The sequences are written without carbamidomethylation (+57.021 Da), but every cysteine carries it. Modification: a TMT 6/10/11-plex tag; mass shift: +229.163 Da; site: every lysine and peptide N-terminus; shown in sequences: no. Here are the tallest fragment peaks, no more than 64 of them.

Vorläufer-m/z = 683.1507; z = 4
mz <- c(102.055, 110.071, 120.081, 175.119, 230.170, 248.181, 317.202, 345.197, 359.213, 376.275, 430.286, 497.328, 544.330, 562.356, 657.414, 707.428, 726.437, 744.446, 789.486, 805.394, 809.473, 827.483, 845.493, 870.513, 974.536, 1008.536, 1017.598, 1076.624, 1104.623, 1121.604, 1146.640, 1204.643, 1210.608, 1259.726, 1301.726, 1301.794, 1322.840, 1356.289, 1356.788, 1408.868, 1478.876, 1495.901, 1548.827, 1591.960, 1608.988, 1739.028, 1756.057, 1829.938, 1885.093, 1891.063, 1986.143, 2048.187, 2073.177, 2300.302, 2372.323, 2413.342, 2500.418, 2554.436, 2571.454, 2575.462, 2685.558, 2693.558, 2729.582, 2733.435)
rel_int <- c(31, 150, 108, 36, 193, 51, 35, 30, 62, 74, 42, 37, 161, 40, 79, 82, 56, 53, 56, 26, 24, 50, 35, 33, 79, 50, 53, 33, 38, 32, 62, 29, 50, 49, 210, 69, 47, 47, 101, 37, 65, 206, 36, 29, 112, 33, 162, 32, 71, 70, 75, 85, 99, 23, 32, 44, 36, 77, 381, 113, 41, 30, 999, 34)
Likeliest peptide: SLNLSTEFISSTKRPYAK
Conf.: 0.99
Alternative assignments: nothing close
PTMs: only the fixed ones; Formula: C115[13C]12H208N27[15N]3O35; Precursor mass error: +0.2 ppm; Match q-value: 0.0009; Protein match: Serpin B5 (SERPINB5, P36952)
Peak assignments:
102.055	Imm-E
120.081	Imm-F
230.170	intact tag
317.202	b1
376.275	y1
430.286	b2
544.330	b3
657.414	b4
707.428	y4
726.437	b5-H2O
744.446	b5
827.483	b6-H2O
845.493	b6
974.536	b7
1121.604	b8
1408.868	y8
1478.876	y9-NH3
1495.901	y9
1591.960	y10-NH3
1608.988	y10
1739.028	y11-NH3
1756.057	y11
1885.093	y12
1986.143	y13
2073.177	y14
2300.302	y16
2729.582	precursor

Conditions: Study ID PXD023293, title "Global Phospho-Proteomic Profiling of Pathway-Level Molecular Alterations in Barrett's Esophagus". The sample was prepared from Homo sapiens. The sample: material: esophageal biopsy; multiplexed: Barrett's esophagus, paired adjacent normal and non-Barrett's control biopsies. The protease used was trypsin. The data come from Q Exactive HF-X. Note that fragments of known charge are reported as if singly charged.